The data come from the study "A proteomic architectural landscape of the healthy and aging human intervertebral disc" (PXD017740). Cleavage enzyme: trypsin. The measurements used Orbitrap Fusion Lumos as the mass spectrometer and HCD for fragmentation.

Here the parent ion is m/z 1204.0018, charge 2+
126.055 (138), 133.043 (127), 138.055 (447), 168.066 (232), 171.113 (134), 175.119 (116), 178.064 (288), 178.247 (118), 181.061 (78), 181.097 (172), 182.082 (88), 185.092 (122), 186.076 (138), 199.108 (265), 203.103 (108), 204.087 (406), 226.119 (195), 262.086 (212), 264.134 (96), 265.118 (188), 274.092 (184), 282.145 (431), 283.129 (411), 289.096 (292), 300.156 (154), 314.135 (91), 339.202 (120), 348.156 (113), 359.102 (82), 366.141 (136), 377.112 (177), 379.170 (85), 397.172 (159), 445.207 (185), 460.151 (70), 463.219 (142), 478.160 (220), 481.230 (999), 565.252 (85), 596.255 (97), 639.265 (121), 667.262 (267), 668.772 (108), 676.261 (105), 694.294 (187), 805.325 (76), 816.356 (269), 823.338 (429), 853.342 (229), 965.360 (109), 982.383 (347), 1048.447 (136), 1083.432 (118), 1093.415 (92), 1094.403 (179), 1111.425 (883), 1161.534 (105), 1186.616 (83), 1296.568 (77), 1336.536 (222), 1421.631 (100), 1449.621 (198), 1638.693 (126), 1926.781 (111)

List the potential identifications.
C(+57.02)QPSGHWEEPQITC(+57.02)TDPTTY
Probability: 99%
Other contenders: none close

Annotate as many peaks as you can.
133.043  a1
171.113  int. PT-CO
181.097  int. PT-H2O
182.082  y1
185.092  int. PS
199.108  int. PT
203.103  int. TT
226.119  int. QP
262.086  int. TC(+57.02)
265.118  y2-H2O
282.145  int. PTT-H2O
283.129  y2
289.096  b2
300.156  int. PTT
314.135  int. TDP
339.202  int. PQI
359.102  int. C(+57.02)TD-H2O
377.112  int. C(+57.02)TD
379.170  int. PSGH
463.219  y4-H2O
478.160  int. TC(+57.02)TD
481.230  y4
565.252  int. PSGHW
596.255  y5
639.265  a6
667.262  b6
668.772  b11++
694.294  int. PSGHWE
853.342  b7
965.360  b8-NH3
982.383  b8
1083.432  a9
1093.415  b9-H2O
1094.403  b9-NH3
1111.425  b9
1296.568  y11
1336.536  b11
1421.631  a12
1449.621  b12
1926.781  b16

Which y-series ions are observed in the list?
y1, y2, y4, y5 and y11.

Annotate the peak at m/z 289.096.
m/z 289.096 corresponds to b2, i.e. the first 2 residues (CQ), charge 1+.

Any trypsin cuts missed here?
The peptide contains none.